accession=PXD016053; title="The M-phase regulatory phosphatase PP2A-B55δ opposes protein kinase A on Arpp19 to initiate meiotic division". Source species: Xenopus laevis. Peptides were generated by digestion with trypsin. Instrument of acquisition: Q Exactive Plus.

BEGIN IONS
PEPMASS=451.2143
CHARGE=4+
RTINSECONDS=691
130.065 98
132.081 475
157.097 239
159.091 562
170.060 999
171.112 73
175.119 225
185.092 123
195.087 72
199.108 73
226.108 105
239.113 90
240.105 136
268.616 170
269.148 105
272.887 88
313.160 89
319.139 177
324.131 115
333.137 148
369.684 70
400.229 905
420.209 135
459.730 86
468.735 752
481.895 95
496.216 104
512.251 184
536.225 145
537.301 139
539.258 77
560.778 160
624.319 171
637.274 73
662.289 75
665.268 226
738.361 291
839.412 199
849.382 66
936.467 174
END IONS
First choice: WATHGEPSPTNSHPQR (99%)
Modified residues: none | Precursor mass error: -0.6 ppm | Backbone bonds with an ion: 11 of 15 | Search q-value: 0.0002
Fragment annotation:
mz,ion
157.097,PS-CO internal
159.091,imm W
171.112,PT-CO internal
175.119,y(1)
185.092,PS internal
195.087,HG internal
199.108,PT internal
239.113,TH internal
269.148,y(4)++
324.131,HGE internal
369.684,y(6)++
400.229,y(3)
420.209,y(7)++
459.730,y(8)-H2O++
468.735,y(8)++
481.895,y(13)+++
512.251,y(9)++
539.258,y(15)+++
560.778,y(10)++
624.319,y(5)
738.361,y(6)
839.412,y(7)
936.467,y(8)